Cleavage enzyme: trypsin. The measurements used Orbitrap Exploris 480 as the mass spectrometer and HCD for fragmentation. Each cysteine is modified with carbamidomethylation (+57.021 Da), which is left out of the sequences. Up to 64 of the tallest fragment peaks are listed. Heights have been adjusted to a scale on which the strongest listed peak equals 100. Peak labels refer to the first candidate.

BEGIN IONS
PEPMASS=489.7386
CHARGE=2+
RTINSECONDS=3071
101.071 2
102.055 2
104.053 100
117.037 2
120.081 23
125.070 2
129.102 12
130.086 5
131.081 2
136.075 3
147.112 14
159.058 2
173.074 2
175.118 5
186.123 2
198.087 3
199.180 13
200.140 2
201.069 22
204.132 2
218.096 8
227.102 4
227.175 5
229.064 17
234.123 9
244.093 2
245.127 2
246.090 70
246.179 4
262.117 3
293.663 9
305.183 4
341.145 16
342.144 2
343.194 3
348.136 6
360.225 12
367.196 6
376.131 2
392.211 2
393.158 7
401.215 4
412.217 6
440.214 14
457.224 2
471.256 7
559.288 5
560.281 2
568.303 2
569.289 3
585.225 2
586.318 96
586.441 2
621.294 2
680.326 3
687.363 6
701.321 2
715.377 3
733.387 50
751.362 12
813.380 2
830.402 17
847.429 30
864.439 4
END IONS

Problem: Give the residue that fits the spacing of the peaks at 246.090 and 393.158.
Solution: It works out to 147.068, which fits phenylalanine (F) (residue mass 147.068).

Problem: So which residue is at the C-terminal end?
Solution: Lysine [K].

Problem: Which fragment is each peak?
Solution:
y1	147.112
y2	246.179
y3	360.225
y5	586.318
y5^2	293.663
y6	733.387
y6^2	367.196
y7	847.429
b2	246.090
b3	393.158
y1-18	129.102
y1-17	130.086
y3-17	343.194
y4-18	471.256
y5-18	568.303
y5-17	569.289
y6-18	715.377
y7-17	830.402
b2-17	229.064
b3-17	376.131
a2	218.096
internal-PE	227.102
internal-NF-28	234.123
internal-EN	244.093
internal-FP	245.127
internal-NF	262.117
internal-PEN	341.145
internal-PENV	440.214
imm. E	102.055
imm. M	104.053
imm. F	120.081

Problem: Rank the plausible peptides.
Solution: MNFPENVK
Estimated probability: 99%

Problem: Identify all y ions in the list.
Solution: y1, y2, y3, y5, y6 and y7.